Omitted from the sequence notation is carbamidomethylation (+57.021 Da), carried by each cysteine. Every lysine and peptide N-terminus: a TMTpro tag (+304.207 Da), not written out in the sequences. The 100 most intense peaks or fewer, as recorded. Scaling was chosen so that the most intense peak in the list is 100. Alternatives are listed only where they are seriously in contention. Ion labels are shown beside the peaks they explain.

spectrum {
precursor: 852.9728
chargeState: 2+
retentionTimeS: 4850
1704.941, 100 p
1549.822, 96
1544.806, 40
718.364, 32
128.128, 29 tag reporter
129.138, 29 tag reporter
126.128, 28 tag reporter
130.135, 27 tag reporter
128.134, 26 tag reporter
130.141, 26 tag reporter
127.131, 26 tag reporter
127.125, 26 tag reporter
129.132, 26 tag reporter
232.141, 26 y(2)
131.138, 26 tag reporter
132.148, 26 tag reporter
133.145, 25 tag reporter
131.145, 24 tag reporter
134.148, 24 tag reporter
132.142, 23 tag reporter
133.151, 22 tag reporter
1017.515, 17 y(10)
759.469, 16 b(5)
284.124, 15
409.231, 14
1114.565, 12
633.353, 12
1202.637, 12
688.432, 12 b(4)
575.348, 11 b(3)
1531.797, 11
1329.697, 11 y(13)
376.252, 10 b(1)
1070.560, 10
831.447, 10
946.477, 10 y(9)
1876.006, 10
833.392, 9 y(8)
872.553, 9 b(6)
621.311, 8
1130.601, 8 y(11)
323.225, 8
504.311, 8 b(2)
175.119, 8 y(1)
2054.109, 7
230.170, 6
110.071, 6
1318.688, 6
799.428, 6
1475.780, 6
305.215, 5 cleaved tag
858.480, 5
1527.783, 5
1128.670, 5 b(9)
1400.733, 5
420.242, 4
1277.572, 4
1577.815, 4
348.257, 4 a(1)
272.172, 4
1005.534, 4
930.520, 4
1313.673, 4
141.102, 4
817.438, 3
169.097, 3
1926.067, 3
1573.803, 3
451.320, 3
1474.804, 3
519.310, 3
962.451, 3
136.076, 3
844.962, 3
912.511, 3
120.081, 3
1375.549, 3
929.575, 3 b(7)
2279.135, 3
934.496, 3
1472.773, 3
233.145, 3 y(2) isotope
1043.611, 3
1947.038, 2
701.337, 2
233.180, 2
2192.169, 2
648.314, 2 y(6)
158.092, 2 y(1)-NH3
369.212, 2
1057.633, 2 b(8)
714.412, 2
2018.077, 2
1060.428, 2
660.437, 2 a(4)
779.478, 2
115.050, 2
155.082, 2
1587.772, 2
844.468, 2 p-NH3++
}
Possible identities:
#1 AQAIAIGQAMVDGR, probability 99%
PTMs: only the fixed ones
Elemental formula: C66[13C]7H126N20[15N]2O22S
Error: -0.2 ppm
Intensity explained: 61%
Bonds covered: 11 of 13
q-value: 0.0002
Protein match: 1-phosphatidylinositol 3-phosphate 5-kinase (Pikfyve, A0A8I5YBG1)
Protein positions: 436-449
Observed mass: 1703.931 Da

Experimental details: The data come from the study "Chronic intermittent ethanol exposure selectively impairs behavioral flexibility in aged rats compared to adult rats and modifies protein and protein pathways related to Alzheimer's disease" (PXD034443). The sample comes from Rattus norvegicus. Sample details: material: hippocampus; time: young adult (8 weeks old at start); tmt mix: ethanol gavage and water gavage rats; fraction: 6. Protein digestion was performed with trypsin. Instrument of acquisition: Q Exactive HF.